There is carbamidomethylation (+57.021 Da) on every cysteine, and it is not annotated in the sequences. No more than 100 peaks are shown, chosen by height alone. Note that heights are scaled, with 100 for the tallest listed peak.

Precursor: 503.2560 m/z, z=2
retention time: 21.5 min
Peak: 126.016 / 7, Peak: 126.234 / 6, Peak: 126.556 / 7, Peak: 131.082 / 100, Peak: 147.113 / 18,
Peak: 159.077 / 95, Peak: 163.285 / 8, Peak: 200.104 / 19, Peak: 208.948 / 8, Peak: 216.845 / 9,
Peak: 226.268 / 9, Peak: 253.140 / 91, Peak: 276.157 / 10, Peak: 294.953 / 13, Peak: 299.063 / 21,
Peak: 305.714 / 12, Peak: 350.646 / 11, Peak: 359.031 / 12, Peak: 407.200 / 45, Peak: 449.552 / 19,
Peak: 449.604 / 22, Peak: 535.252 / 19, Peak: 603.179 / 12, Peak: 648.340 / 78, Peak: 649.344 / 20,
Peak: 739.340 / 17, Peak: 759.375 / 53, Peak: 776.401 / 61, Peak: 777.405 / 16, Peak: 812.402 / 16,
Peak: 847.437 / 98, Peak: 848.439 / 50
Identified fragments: 147.11 is y1, 276.16 is y2, 407.20 is y3, 535.25 is y4, 648.34 is y5, 776.40 is y6, 847.44 is y7, 159.08 is b2, 759.38 is y6-NH3, 131.08 is a2, 200.10 is internal-AQ, 649.34 is y5 iso1, 777.41 is y6 iso1, 848.44 is y7 iso1
Peptide matches: {"SAAQLQMEK": 0.99}
Modifications: none
Formula: C41H72N12O15S
Monoisotopic mass: 1004.4961 Da
Mass error: +1.4 ppm
Share of listed intensity explained: 69%
Measured neutral mass: 1004.497 Da
Order not fixed by the main ion series: S1-A2

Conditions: Organism(s): Homo sapiens. Fragmented by HCD.